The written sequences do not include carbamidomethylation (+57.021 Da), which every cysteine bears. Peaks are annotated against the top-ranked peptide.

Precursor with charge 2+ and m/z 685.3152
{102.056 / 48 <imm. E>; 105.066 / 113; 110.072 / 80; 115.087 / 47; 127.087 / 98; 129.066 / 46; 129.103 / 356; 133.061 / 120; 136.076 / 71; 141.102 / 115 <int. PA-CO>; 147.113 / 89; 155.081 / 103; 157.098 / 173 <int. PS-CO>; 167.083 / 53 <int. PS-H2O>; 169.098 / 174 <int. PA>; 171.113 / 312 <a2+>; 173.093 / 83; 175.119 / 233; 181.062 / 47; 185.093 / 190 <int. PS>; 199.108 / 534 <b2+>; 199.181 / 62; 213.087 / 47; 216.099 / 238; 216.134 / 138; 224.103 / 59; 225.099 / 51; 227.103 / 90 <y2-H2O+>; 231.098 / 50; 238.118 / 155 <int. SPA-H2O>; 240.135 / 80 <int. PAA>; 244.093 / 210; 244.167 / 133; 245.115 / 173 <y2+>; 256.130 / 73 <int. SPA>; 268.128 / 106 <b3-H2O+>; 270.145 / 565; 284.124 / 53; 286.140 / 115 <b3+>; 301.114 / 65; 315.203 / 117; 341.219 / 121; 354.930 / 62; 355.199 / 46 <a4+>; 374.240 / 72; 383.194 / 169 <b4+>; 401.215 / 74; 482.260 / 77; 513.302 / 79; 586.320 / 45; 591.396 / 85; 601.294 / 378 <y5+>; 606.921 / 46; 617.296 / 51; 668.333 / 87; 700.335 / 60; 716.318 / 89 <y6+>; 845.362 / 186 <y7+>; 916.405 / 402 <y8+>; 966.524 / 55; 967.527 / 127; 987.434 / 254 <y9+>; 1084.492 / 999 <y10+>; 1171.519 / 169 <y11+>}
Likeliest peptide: TPSPAAEDAREPE (0.98)
Mods: none | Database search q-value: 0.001 | Source protein: Symplekin (SYMPK, Q92797) | Position in protein: 1257-1269 | Organism: Homo sapiens | Specificity: one end was not made by the enzyme | Residues the ladder does not order: T1-P2, A9-E11, P12-E13

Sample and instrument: This one is from Homo sapiens. Conditions of this sample: strain: HCT116 RAD21-mAID-mClover OsTIR1; material: chromatin-bound protein immunoprecipitate. enzyme=trypsin. Tandem mass spectra were obtained on Q Exactive. Peaks come from MaxQuant's processed lists, in which most multiply charged fragments are given as 1+.